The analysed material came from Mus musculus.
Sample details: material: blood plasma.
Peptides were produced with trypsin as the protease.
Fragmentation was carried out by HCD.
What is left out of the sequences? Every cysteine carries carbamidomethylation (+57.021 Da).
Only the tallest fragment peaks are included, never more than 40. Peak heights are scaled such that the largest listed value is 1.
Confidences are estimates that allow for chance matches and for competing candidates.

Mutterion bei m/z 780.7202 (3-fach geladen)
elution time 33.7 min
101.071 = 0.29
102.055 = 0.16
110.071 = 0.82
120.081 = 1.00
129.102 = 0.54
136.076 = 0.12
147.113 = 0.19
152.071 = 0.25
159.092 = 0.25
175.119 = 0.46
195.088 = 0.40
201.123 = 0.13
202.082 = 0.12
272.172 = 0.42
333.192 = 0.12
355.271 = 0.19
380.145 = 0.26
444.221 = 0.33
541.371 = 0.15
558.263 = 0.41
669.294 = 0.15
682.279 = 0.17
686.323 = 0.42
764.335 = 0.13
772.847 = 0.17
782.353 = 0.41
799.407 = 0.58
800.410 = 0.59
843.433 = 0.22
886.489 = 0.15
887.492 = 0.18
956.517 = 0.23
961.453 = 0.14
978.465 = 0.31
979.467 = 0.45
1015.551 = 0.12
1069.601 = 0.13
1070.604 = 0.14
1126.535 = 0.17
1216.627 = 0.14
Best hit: not identified